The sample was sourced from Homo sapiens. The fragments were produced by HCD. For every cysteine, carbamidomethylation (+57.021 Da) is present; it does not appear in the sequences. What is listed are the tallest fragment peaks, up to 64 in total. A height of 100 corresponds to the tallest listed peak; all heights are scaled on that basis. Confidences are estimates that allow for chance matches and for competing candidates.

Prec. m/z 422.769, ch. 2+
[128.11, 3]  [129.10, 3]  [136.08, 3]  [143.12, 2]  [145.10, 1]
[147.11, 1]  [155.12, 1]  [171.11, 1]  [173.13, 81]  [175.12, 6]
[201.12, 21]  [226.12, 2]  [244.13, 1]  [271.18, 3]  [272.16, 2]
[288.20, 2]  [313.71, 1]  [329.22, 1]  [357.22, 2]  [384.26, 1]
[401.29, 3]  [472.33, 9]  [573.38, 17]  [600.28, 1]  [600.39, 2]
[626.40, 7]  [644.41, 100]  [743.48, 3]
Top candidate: TVATALLR 0.99
PTMs: none | Calculated mass: 843.5178 Da | Matched intensity: 94% | Cleavages seen: 7 of 7 | Source protein: Nodal homolog (NODAL, Q96S42) | Location: 23-30 | Taxon: Homo sapiens | Neutral mass: 843.523 Da | Order not fixed by the main ion series: none
Annotated peaks:
175.12  y1 +R
288.20  y2 +L
401.29  y3 +L
472.33  y4 +A
573.38  y5 +T
644.41  y6 +A
743.48  y7 +V
201.12  b2 +TV
272.16  b3 +A
271.18  y2-NH3
384.26  y3-NH3
626.40  y6-H2O
313.71  y6-H2O++
173.13  a2
143.12  int(VA-CO)
171.11  int(VA)
226.12  int(ATA-H2O)
244.13  int(ATA)
357.22  int(ATAL)